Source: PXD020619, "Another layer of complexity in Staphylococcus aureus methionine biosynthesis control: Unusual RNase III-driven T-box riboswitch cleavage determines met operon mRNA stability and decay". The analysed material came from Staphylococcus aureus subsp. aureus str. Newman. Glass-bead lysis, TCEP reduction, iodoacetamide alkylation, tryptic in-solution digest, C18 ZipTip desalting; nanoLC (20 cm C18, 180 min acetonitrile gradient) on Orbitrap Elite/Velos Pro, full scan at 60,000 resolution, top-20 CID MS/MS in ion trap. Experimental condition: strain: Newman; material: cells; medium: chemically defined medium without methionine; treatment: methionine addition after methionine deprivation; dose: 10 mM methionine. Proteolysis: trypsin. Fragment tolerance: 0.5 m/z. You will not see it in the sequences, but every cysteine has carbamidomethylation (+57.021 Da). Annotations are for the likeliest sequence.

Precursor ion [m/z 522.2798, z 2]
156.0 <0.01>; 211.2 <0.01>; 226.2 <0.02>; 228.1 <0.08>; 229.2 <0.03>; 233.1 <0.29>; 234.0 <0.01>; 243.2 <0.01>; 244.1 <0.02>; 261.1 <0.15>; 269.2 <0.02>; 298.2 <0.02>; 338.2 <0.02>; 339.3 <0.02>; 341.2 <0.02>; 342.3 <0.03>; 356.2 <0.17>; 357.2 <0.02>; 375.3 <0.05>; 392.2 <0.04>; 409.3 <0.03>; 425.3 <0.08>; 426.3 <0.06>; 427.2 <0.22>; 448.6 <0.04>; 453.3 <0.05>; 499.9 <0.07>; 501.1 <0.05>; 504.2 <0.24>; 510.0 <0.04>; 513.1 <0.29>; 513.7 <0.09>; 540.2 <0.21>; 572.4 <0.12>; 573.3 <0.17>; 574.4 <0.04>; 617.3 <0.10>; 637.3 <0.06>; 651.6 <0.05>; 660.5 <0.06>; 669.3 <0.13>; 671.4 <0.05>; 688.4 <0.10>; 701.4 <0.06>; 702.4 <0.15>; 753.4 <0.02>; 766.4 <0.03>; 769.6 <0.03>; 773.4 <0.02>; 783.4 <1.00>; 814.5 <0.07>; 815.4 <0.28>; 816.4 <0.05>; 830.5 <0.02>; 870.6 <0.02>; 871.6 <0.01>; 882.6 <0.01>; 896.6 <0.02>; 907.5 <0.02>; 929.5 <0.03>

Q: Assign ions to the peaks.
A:
269.2 → y2+
356.2 → y3+
427.2 → y4+
540.2 → y5+
669.3 → y6+
783.4 → y7+
392.2 → y7++
261.1 → b2+
375.3 → b3+
504.2 → b4+
617.3 → b5+
688.4 → b6+
338.2 → y3-H2O+
766.4 → y7-NH3+
671.4 → b6-NH3+
870.6 → b8-H2O+
233.1 → a2+
660.5 → a6+
513.1 → prec-H2O++
871.6 → b8-H2O+ 13C

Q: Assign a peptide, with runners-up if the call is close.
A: FINELASLH (confidence 99%)

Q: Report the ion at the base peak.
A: The peak at m/z 783.4 is the ion y7+, which here means the last 7 residues (NELASLH), charge 1+.

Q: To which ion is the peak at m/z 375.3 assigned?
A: That peak, m/z 375.3, is b3+: the first 3 residues (FIN), charge 1+.

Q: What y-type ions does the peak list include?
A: y2, y3, y4, y5, y6 and y7.